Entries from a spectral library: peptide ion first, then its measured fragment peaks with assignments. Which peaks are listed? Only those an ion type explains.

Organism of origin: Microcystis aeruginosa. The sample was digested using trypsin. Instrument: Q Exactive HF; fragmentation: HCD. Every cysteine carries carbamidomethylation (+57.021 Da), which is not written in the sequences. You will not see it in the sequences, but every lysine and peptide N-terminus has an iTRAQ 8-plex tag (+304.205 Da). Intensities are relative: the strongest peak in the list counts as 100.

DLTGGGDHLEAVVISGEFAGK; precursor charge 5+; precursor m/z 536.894
102.055 28 imm E
110.071 26 imm H
145.061 16 internal SG
183.112 6 internal IS-18
187.070 19 internal GE
191.117 9 internal FA-28
201.123 7 internal IS
219.112 8 internal FA
274.103 17 internal SGE
305.209 14 tag ion
420.236 81 b1
451.314 30 y1
505.323 8 a2
508.336 95 y2
520.255 6 b8-18^2
529.261 43 b8^2
533.320 20 b2
579.373 32 y3
585.804 17 b9^2
650.325 55 b10^2
676.839 24 b11-18^2
685.844 100 b11^2
735.377 35 b12^2
784.910 11 b13^2
920.451 15 b7
Conf.: confident, 99%

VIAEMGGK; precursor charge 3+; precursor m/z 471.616
102.055 28 imm E
104.053 59 imm M
157.133 4 internal IA-28
173.092 5 internal AE-28
185.129 6 internal IA
201.087 14 internal AE
226.160 5 y1^2
305.209 29 tag ion
376.285 14 a1
404.278 100 b1
451.315 41 y1
508.337 17 y2
517.362 49 b2
565.358 47 y3
588.399 33 b3
689.446 6 a4
696.397 8 y4
717.441 32 b4
Conf.: confident, 99%

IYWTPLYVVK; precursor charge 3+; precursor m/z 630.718
136.076 100 imm Y
159.092 53 imm W
183.149 20 internal PL-28
211.144 20 internal PL
305.209 24 tag ion
374.205 8 internal PLY
390.299 11 a1
418.293 84 b1
451.315 78 y1
550.384 30 y2
553.360 5 a2
581.357 26 b2
649.450 10 y3
739.439 8 a3
767.433 10 b3
812.514 6 y4
850.471 16 b4-18
868.479 14 b4
1078.618 9 b6
Conf.: confident, 99%